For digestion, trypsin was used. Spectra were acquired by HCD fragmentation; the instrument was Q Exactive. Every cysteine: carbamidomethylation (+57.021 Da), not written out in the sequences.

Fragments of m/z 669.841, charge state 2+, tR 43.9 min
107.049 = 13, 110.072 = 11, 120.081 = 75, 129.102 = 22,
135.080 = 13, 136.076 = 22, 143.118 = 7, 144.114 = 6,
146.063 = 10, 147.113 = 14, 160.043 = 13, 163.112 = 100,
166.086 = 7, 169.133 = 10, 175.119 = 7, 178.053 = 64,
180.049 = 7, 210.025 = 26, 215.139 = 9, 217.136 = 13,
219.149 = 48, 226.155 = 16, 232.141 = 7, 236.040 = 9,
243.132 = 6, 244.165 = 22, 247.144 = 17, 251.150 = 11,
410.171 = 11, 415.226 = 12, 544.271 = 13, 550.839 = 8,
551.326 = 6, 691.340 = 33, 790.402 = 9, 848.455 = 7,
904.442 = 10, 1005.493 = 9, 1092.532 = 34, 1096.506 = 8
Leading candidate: VFSTNVFEGNPK
Reliability: secure, 99%
Other contenders: n/a
Formula: C61H91N15O19
Calculated monoisotopic mass: 1337.6616 Da
Explained intensity: 45%
Bonds covered: 9 of 11
Observed mass: 1337.667 Da
Residues whose order the peaks leave open: V1-F2, G9-N10
Identified fragments:
| m/z | ion |
|---|---|
| 120.081 | Imm-F |
| 129.102 | y_1-18 |
| 147.113 | y_1 |
| 219.149 | a_2 |
| 226.155 | y_2-18 |
| 244.165 | y_2 |
| 247.144 | b_2 |
| 415.226 | y_4 |
| 544.271 | y_5 |
| 691.340 | y_6 |
| 790.402 | y_7 |
| 904.442 | y_8 |
| 1005.493 | y_9 |
| 1092.532 | y_10 |